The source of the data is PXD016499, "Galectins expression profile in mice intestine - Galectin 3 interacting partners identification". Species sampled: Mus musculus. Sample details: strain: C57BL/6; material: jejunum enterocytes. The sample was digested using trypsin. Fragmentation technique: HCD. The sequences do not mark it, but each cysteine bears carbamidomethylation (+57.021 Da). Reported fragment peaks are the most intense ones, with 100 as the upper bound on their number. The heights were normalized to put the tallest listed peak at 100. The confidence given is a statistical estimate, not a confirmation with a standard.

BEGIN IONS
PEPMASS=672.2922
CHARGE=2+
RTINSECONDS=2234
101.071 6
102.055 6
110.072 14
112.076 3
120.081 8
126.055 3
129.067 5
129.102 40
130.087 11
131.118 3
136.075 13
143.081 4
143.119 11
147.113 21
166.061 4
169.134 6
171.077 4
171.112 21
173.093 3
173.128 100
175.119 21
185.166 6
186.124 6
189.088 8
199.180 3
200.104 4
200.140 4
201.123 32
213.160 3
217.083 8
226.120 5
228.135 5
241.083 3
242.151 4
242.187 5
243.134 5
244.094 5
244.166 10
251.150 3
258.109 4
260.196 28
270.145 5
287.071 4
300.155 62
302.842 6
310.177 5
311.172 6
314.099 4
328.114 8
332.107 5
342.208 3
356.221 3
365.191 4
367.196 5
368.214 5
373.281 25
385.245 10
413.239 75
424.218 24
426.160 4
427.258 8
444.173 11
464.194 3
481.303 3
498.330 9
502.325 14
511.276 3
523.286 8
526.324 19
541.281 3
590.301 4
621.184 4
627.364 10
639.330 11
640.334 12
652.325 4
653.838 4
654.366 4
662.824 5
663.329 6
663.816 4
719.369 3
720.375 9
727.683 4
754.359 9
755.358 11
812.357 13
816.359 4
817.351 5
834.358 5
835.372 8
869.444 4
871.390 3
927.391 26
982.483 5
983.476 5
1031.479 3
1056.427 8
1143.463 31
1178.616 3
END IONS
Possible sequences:
1. SLSEDCEVGGYK 0.99
Modifications: only the fixed ones; Molecular formula: C55H86N14O23S; Monoisotopic mass: 1342.5711 Da; Precursor error: -0.9 ppm; Intensity explained: 35%; Cleavages seen: 10 of 11; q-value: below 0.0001; Residues whose order the peaks leave open: S1-L2
What each peak is: 173.128 -> a2; 129.102 -> y1-H2O; 201.123 -> b2; 1143.463 -> y10; 927.391 -> y8; 424.218 -> y4; 147.113 -> y1; 812.357 -> y7; 136.075 -> Y immonium; 130.087 -> y1-NH3; 523.286 -> y5; 1056.427 -> y9; 102.055 -> E immonium; 310.177 -> y2; 367.196 -> y3; 270.145 -> b3-H2O; 332.107 -> internal-SED; 652.325 -> y6; 314.099 -> internal-SED-H2O; 464.194 -> y8++